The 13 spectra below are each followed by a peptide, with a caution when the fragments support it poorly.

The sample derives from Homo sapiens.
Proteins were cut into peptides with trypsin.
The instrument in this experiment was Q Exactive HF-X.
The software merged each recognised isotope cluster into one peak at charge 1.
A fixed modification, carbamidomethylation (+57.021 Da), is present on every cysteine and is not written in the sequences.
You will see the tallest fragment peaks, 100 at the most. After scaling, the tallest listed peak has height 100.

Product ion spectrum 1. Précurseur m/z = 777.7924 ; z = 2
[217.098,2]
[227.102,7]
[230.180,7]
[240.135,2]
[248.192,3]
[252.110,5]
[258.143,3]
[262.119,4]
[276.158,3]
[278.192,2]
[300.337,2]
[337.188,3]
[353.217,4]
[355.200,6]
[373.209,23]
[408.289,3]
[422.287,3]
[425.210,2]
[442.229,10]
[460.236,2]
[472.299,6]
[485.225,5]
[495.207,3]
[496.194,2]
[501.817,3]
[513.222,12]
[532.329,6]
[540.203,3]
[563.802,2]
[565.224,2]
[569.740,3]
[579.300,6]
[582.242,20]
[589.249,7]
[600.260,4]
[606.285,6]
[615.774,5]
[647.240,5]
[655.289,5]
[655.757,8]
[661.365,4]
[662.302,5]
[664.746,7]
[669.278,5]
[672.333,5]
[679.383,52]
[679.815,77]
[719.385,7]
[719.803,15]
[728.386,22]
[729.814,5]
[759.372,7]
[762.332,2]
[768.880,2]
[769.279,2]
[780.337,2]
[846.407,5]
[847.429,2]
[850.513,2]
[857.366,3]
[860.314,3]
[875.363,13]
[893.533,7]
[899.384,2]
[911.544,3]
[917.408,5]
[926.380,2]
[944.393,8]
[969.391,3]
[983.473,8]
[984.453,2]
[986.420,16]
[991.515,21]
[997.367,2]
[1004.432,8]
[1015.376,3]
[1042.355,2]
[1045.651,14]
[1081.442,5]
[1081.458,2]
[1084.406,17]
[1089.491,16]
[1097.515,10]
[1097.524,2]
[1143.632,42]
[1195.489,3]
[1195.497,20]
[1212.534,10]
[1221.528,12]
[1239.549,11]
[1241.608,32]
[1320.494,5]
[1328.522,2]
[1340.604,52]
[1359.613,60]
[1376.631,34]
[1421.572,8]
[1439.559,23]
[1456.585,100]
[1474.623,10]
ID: FNGGHS(+79.97)PTHS(+79.97)PEK (prob. 98%)
Modifications: phosphorylation on S6 and phosphorylation on S10 | Share of listed intensity explained: 18% | Cleavages seen: 6 of 12 | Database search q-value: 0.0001 | Taxon: Homo sapiens
Annotation: {"y2-H2O": 258.143, "b2": 262.119, "y2": 276.158, "y3-H2O": 355.200, "y3": 373.209, "y4-H3PO4": 442.229, "a5": 485.225, "b5-H2O": 495.207, "b5-NH3": 496.194, "b5": 513.222, "y4": 540.203, "y10-H3PO4(2+)": 569.740, "y5-H3PO4": 579.300, "b6-H3PO4": 582.242, "y11(2+)": 647.240, "b12-H3PO4(2+)": 655.757, "precursor-NH3(2+)": 769.279, "b8-H3PO4": 780.337, "y7-H2O": 857.366, "b8-H2O": 860.314, "y7": 875.363, "b9-H3PO4": 917.408, "y8-H3PO4": 944.393, "b9-H2O": 997.367, "b9": 1015.376, "y8": 1042.355, "y9-H3PO4": 1081.442, "b10-H3PO4": 1084.406, "y11-H3PO4": 1195.489}

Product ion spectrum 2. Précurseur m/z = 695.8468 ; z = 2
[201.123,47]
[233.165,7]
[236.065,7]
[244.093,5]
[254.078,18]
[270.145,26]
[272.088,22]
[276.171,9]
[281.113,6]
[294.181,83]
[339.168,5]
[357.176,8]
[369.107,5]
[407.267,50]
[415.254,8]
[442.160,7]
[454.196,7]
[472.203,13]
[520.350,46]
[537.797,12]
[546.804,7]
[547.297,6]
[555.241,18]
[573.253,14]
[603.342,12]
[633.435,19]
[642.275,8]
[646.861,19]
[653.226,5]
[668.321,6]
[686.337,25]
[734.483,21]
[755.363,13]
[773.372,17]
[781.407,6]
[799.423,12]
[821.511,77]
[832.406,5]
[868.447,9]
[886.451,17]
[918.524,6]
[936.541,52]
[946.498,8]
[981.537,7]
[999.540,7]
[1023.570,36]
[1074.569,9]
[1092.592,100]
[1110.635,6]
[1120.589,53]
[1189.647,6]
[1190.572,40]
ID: SLS(+79.97)SDSTLLLFK (prob. 98%)
Modifications: phosphorylation on S3 | Share of listed intensity explained: 69% | Cleavages seen: 9 of 11 | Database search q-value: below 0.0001 | Taxon: Homo sapiens
Annotation: {"b2": 201.123, "b3-H3PO4": 270.145, "y2-H2O": 276.171, "y2": 294.181, "b4-H3PO4": 357.176, "y3": 407.267, "STLL internal": 415.254, "b5-H3PO4": 472.203, "y4": 520.350, "y10-H3PO4(2+)": 546.804, "y11-H3PO4(2+)": 603.342, "y5": 633.435, "precursor-H3PO4(2+)": 646.861, "y6": 734.483, "b8-H3PO4": 773.372, "y7": 821.511, "b9-H3PO4": 886.451, "y8-H2O": 918.524, "y8": 936.541, "b10-H3PO4": 999.540, "y9": 1023.570, "y10-H3PO4": 1092.592, "y10": 1190.572}

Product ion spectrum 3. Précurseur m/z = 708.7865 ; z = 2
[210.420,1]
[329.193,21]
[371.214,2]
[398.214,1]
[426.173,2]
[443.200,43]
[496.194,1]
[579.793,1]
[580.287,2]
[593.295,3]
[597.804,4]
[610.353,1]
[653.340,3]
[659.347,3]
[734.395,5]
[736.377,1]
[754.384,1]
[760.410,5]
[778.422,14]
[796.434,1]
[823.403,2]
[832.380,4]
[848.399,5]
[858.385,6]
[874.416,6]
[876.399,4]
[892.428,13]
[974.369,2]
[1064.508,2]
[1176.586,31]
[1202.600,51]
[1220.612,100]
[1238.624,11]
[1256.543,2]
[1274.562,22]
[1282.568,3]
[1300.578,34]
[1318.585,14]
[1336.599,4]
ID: RGNDPLTS(+79.97)S(+79.97)PGR (prob. 85%)
Modifications: phosphorylation on S8 and phosphorylation on S9 | Share of listed intensity explained: 19% | Cleavages seen: 5 of 11 | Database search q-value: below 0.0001 | Taxon: Homo sapiens
Annotation: {"y3": 329.193, "y4-H3PO4": 398.214, "b4-NH3": 426.173, "b4": 443.200, "y4": 496.194, "b6": 653.340, "b7-H2O": 736.377, "b7": 754.384, "b8-H3PO4": 823.403, "y8-H3PO4": 876.399, "y8": 974.369}

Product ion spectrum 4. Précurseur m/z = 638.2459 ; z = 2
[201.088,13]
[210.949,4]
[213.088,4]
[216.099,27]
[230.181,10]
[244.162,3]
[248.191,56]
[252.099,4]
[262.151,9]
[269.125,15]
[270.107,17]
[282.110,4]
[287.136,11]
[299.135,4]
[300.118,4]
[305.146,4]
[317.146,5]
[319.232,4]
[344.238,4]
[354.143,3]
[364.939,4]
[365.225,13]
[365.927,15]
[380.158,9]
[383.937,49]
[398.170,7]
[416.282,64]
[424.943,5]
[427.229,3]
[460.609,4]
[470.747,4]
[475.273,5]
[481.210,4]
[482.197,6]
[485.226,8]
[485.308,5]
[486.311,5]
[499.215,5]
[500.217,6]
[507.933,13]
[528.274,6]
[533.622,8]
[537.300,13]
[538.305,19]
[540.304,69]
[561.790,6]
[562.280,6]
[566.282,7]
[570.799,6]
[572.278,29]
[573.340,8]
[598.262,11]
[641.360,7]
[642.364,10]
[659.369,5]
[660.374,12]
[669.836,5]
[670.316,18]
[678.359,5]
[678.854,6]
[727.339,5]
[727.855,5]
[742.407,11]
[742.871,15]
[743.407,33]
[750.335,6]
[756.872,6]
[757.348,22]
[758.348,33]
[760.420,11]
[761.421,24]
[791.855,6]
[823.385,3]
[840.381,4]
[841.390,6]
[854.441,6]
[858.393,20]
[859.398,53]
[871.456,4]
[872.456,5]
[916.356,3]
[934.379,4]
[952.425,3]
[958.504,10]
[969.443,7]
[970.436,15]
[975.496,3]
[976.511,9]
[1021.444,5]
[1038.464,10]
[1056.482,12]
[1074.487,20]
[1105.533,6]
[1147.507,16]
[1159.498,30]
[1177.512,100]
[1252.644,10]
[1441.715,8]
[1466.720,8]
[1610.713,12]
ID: RSS(+79.97)DTEEESR (prob. 50%); alternatively RS(+79.97)SDTEEESR (prob. 25%); alternatively RSSDT(+79.97)EEESR (prob. 15%)
The doubt is over which residue is modified.
Taxon: Homo sapiens
Annotation, taking the likeliest candidate: {"y2": 262.151, "y6": 750.335, "b8-H3PO4": 916.356, "y8-H3PO4": 934.379}

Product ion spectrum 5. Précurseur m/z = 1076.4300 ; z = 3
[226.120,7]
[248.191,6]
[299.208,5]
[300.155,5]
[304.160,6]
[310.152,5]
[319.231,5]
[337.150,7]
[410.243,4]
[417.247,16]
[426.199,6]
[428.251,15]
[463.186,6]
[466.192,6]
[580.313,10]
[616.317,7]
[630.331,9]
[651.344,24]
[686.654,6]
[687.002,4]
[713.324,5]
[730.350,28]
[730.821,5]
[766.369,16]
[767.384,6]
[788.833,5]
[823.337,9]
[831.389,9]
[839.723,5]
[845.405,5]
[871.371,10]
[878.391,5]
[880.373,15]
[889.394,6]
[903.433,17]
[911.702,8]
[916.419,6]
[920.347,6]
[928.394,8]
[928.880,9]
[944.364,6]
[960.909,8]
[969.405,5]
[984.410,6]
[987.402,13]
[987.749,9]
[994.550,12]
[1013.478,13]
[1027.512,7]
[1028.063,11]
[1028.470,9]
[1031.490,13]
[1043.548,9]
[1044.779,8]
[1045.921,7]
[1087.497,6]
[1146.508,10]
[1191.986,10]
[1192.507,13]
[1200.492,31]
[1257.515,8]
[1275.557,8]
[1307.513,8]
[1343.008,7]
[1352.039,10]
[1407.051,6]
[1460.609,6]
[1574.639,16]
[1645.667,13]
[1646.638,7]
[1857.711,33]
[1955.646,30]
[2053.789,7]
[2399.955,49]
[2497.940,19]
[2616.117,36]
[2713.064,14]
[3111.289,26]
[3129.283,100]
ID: GLKEGMNPSYDEYADS(+79.97)DEDQHDAYLER (prob. 99%)
Modifications: phosphorylation on S16 | Share of listed intensity explained: 39% | Cleavages seen: 14 of 26 | Taxon: Homo sapiens
Annotation: {"b3": 299.208, "y2": 304.160, "b4-H2O": 410.243, "y3": 417.247, "b4": 428.251, "y4": 580.313, "b6": 616.317, "y5": 651.344, "b7-NH3": 713.324, "b7": 730.350, "y6": 766.369, "y14-H3PO4(2+)": 823.337, "y7": 903.433, "y16-H3PO4(2+)": 969.405, "y8-H2O": 1013.478, "y8": 1031.490, "y9": 1146.508, "b11": 1192.507, "y20-H3PO4(2+)": 1200.492, "y21-H3PO4(2+)": 1257.515, "y10": 1275.557, "y13-H3PO4": 1574.639, "y14-H3PO4": 1645.667, "y20-H3PO4": 2399.955, "y20": 2497.940, "b24-H3PO4": 2713.064}

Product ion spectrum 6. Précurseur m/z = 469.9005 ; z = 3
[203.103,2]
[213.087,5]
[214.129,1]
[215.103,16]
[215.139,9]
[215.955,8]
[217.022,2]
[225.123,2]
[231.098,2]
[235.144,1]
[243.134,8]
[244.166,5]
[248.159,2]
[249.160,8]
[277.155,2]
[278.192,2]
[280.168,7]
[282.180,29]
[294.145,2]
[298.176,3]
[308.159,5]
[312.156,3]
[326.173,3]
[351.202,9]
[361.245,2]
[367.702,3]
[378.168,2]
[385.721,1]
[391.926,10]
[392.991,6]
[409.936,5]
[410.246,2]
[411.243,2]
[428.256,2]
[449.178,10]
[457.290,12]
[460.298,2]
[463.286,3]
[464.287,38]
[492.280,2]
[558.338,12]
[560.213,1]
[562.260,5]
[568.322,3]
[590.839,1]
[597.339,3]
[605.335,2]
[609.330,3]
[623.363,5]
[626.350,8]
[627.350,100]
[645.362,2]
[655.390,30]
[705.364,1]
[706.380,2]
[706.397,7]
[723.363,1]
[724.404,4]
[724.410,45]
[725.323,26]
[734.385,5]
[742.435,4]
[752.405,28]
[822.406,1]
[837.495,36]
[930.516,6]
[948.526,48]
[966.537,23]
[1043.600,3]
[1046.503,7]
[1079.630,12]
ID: ETIELS(+79.97)PTGRPK (prob. 99%)
Modifications: phosphorylation on S6 | Share of listed intensity explained: 29% | Cleavages seen: 5 of 11 | Taxon: Homo sapiens
Annotation: {"a2": 203.103, "b2-H2O": 213.087, "b2": 231.098, "y2": 244.166, "b3-H2O": 326.173, "y4": 457.290, "y5": 558.338, "y11-H3PO4(2+)": 590.839, "y6": 655.390, "y7-H3PO4": 724.410, "y8-H3PO4": 837.495, "y9-H3PO4": 966.537, "y9-H2O": 1046.503, "y10-H3PO4": 1079.630}

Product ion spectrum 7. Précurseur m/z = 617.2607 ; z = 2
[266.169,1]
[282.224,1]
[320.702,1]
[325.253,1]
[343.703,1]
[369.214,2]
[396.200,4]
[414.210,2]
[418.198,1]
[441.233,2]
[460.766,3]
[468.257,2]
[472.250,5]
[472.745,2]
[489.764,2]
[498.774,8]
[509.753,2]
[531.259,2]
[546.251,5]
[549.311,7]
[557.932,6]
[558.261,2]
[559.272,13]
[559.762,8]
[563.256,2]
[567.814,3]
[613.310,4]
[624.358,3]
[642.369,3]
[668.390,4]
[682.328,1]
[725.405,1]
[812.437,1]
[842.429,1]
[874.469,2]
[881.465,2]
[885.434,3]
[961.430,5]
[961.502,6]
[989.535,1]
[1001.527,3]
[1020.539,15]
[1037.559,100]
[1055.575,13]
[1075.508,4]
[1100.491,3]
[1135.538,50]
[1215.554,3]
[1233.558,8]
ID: S(+79.97)RST(+79.97)PVRDR (prob. 80%); alternatively S(+79.97)RS(+79.97)TPVRDR (prob. 10%)
The doubt is over which residue is modified.
Taxon: Homo sapiens
Annotation, taking the likeliest candidate: {"y5-H2O": 624.358, "y5": 642.369, "y6-H3PO4": 725.405, "y7-H3PO4": 812.437, "b8-H3PO4": 961.430}

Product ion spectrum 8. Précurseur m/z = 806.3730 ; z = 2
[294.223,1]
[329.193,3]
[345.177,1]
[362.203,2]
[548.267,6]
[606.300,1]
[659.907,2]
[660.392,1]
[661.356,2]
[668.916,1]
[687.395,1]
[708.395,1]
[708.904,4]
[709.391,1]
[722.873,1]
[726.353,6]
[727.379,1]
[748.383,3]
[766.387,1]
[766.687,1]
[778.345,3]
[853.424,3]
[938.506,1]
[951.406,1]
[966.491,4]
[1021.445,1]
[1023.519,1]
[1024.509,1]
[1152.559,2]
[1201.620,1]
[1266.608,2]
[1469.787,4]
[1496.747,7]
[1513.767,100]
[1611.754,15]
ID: S(+79.97)RSPESQVIGENTK (prob. 60%); alternatively SRS(+79.97)PESQVIGENTK (prob. 25%)
The doubt is over which residue is modified.
Taxon: Homo sapiens
Annotation, taking the likeliest candidate: {"y3-NH3": 345.177, "y3": 362.203, "y5": 548.267, "y6": 661.356, "y13(2+)": 722.873, "b8-H3PO4": 853.424, "b8": 951.406, "b9-H3PO4": 966.491, "b10-H3PO4": 1023.519, "b11-H3PO4": 1152.559, "y11": 1201.620, "b12-H3PO4": 1266.608}

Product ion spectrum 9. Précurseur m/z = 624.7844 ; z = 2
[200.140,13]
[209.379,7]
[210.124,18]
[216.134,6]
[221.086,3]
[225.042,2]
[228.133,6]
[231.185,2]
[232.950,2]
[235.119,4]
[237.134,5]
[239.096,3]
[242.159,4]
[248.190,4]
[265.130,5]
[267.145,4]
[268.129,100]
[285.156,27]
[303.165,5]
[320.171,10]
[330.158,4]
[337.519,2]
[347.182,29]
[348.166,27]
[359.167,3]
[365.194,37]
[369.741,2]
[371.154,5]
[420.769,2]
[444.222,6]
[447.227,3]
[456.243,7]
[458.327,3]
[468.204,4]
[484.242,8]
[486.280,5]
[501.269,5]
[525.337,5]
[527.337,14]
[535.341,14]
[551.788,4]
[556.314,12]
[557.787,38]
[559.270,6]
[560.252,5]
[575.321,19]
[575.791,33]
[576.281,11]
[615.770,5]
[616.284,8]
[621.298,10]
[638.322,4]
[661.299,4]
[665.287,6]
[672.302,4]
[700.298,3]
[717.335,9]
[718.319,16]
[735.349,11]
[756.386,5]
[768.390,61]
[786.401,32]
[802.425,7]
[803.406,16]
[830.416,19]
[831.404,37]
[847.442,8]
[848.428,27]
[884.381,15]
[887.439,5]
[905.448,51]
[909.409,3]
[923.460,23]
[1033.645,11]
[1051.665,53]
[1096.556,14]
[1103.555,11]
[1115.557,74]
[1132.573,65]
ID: QVHPDTGISS(+79.97)K (prob. 75%); alternatively QVHPDTGIS(+79.97)SK (prob. 25%)
The doubt is over which residue is modified.
Annotation, taking the likeliest candidate: {"a2": 200.140, "b2-H2O": 210.124, "y2-H3PO4": 216.134, "b2": 228.133, "y3-H3PO4": 303.165, "b3-H2O": 347.182, "b3-NH3": 348.166, "b7-H2O(2+)": 359.167, "b3": 365.194, "PDTGI internal": 484.242, "b5-H2O": 559.270, "b5-NH3": 560.252, "precursor-H3PO4(2+)": 575.791, "precursor-H2O(2+)": 615.770, "b6-NH3": 661.299, "y6": 672.302, "b7-H2O": 717.335, "b7-NH3": 718.319, "b7": 735.349, "y8-H3PO4": 786.401, "b8-H2O": 830.416, "b8-NH3": 831.404, "b8": 848.428, "y8": 884.381, "y9-H3PO4": 923.460}

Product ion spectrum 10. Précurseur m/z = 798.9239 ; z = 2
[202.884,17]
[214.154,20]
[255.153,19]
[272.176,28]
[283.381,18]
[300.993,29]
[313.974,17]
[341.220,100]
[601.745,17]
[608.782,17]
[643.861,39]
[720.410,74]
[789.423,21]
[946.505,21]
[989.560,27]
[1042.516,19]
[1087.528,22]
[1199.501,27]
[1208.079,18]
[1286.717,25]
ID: VLPSISLS(+79.97)PGPQPPK (prob. 85%)
Modifications: phosphorylation on S8 | Share of listed intensity explained: 54% | Cleavages seen: 3 of 14 | Taxon: Homo sapiens
Annotation: {"y3": 341.220, "y13-H3PO4(2+)": 643.861, "y7": 720.410, "y8-H3PO4": 789.423, "y10-H3PO4": 989.560, "y10": 1087.528, "y13-H3PO4": 1286.717}

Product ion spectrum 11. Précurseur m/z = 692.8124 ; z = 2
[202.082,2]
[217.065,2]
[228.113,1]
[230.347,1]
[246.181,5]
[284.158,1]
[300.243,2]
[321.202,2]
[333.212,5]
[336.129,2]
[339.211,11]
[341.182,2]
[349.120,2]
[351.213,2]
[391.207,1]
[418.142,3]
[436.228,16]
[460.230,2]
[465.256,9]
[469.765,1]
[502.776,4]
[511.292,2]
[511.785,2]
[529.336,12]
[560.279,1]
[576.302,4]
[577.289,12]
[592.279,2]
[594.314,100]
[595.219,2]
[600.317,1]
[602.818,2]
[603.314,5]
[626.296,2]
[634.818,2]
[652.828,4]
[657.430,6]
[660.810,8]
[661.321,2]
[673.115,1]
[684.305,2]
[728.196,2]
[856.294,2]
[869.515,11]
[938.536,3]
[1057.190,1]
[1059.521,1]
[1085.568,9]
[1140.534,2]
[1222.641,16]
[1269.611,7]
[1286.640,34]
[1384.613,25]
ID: SNM(+15.99)S(+79.97)PDKPVSVK (prob. 99%)
Modifications: oxidation on M3 and phosphorylation on S4 | Share of listed intensity explained: 27% | Cleavages seen: 7 of 11 | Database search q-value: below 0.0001
Annotation: {"b2": 202.082, "y2": 246.181, "y3": 333.212, "b3": 349.120, "b4-H3PO4": 418.142, "y9-H3PO4(2+)": 469.765, "y5": 529.336, "y10-CH4SO(2+)": 560.279, "y10(2+)": 592.279, "y11-H3PO4(2+)": 600.317, "y6": 657.430, "precursor-NH3(2+)": 684.305, "b6": 728.196, "b7": 856.294, "y8": 869.515, "y9-H3PO4": 938.536, "y10-H3PO4": 1085.568, "b11-H3PO4": 1140.534, "precursor": 1384.613}

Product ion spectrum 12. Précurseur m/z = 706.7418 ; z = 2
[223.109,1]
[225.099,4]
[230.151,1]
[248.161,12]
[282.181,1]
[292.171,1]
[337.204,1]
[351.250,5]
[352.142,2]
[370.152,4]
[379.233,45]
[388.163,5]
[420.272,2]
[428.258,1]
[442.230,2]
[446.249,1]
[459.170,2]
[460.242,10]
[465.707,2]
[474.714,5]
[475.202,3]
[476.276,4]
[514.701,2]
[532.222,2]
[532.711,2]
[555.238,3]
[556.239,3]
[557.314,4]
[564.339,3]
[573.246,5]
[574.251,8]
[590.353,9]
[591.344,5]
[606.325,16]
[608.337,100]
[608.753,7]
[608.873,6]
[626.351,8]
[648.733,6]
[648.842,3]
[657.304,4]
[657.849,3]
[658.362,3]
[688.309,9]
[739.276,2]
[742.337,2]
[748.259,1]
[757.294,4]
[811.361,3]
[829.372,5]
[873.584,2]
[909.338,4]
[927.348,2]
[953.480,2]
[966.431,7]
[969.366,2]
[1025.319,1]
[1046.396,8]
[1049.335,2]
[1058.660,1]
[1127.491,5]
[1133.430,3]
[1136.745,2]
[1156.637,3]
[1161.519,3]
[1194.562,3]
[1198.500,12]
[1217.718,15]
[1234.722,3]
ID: YSHSGSS(+79.97)S(+79.97)PDTK (prob. 40%); alternatively YSHSGS(+79.97)SS(+79.97)PDTK (prob. 35%); alternatively YSHSGS(+79.97)S(+79.97)SPDTK (prob. 10%)
The doubt is over which residue is modified.
Taxon: Homo sapiens
Annotation, taking the likeliest candidate: {"a2": 223.109, "y2-H2O": 230.151, "y2": 248.161, "b3-H2O": 370.152, "b3": 388.163, "y4-H2O": 442.230, "y4": 460.242, "b4": 475.202, "b5": 532.222, "y10-H3PO4(2+)": 532.711, "y9-H3PO4": 927.348, "y9": 1025.319}

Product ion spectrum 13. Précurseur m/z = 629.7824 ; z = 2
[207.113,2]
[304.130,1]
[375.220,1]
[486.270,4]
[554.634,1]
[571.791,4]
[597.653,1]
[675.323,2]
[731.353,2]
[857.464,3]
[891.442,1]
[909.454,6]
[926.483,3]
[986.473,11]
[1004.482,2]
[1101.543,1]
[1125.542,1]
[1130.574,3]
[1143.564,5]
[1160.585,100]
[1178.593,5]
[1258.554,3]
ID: SFS(+79.97)SQRPVDR (prob. 55%); alternatively S(+79.97)FSSQRPVDR (prob. 30%)
The doubt is over which residue is modified.
Taxon: Homo sapiens
Annotation, taking the likeliest candidate: {"a2": 207.113, "b3-H3PO4": 304.130, "y4": 486.270, "b6-H3PO4": 675.323, "y7": 857.464, "y8-H3PO4": 926.483, "b9-H3PO4": 986.473, "precursor": 1258.554}